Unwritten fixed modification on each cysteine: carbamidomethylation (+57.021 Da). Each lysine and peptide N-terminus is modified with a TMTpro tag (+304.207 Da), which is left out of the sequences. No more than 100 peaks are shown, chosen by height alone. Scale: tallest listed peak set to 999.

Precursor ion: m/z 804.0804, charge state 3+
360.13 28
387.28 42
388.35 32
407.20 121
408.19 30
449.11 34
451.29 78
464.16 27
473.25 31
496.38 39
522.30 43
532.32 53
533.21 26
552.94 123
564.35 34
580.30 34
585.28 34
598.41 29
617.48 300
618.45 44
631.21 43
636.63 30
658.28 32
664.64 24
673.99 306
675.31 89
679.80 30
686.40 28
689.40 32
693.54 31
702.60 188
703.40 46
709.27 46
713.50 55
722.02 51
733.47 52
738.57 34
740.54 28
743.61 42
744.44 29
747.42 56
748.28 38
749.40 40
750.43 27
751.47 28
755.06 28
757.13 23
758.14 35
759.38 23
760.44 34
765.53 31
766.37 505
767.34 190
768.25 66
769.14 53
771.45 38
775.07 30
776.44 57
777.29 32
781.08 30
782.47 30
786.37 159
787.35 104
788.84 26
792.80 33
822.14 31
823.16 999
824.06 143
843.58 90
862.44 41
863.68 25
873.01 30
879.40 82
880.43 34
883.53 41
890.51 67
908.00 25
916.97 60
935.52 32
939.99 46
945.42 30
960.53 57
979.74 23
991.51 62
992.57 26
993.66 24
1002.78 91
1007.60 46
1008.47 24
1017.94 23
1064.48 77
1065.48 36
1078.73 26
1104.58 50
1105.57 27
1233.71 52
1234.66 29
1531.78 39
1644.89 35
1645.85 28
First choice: QMANLEIELGQLPFDPQY (prob. 0.99)
Calculated monoisotopic mass: 2409.2211 Da | Matched intensity: 54% | Bond coverage: 11 of 17 | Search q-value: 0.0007 | Protein match: Isoform 3 of Cell cycle progression protein 1 (CCPG1, Q9ULG6-3) | Order taken from the database: Q1-M2, A3-N4, L5-E6, P13-F14, P16-Y18
Interpreted peaks: 823.16 b12++; 766.37 y6; 673.99 b9++; 617.48 b8++ or b3-H2O; 767.34 y6 isotope; 702.60 b10++; 552.94 b7++; 407.20 y3; 1002.78 b15++; 879.40 y7; 1064.48 y9; 991.51 b6; 1233.71 b8; 1104.58 b7; 1007.60 y8; 522.30 y4; 749.40 b4; 1531.78 b11; 1065.48 y9 isotope; 1644.89 b12; 564.35 b2; 880.43 y7 isotope; 408.19 y3 isotope; 1234.66 b8 isotope; 1645.85 b12 isotope; 1105.57 b7 isotope; 992.57 b6 isotope; 1008.47 y8 isotope

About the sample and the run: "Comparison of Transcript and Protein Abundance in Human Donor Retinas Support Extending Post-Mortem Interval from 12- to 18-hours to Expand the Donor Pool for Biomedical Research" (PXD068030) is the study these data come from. The analysed material came from Homo sapiens. Conditions of this sample: material: retina (macular punch inferior to fovea); mixed in multiplex: post-mortem interval 12 h and 18 h, 7 donors; fraction: high pH fraction 26% acetonitrile. Digested with trypsin. For these measurements the instrument was Orbitrap Eclipse and fragmentation was done by CID. Low-resolution MS/MS; allow 0.5 m/z on fragment masses.